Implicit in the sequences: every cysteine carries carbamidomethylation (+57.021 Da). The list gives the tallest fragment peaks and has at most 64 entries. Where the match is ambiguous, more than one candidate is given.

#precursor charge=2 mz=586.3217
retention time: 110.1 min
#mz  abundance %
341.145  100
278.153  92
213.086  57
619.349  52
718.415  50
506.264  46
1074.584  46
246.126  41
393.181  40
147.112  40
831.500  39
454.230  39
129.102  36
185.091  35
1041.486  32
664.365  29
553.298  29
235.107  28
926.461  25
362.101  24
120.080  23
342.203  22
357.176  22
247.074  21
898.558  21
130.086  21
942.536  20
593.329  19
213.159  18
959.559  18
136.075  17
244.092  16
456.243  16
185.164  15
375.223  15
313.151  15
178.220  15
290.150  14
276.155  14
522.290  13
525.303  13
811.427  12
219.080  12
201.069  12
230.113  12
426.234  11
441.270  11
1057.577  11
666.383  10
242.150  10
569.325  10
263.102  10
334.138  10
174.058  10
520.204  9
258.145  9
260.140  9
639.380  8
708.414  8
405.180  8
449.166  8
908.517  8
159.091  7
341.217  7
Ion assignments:
147.112: y(1) +K
278.153: y(2) +M
393.181: y(3) +D
506.264: y(4) +L
619.349: y(5) +I
718.415: y(6) +V
831.500: y(7) +L
959.559: y(8) +Q
1074.584: y(9) +D
213.086: b(2) +PD
341.145: b(3) +Q
454.230: b(4) +L
553.298: b(5) +V
666.383: b(6) +I
129.102: y(1)-H2O
130.086: y(1)-NH3
260.140: y(2)-H2O
942.536: y(8)-NH3
185.091: a(2)
313.151: a(3)
426.234: a(4)
525.303: a(5)
185.164: int(LV-CO)
213.159: int(LV)
219.080: int(DM-CO)
242.150: int(QL)
244.092: int(DQ)
247.074: int(DM)
341.217: int(QLV)
342.203: int(ILD)
357.176: int(DQL)
441.270: int(VILD)
456.243: int(DQLV)
Best hit: PDQLVILDMK (confidence 0.99)
Mods: none | Theoretical neutral mass: 1170.6318 Da | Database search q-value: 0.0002 | Protein: Transmembrane emp24 domain-containing protein 10 (TMED10, P49755) | Residues: 118-127 | Peptide ends: one end was not made by the enzyme | Order taken from the database: none

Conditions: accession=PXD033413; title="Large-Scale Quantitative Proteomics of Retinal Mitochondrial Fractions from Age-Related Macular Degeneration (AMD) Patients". Sample organism: Homo sapiens. Conditions of this sample: material: retinal pigment epithelium, organelle-enriched fraction; clinical group: early AMD (Minnesota Grading System stage 2). Proteins were digested with trypsin. The measurements were made on Orbitrap Fusion Lumos.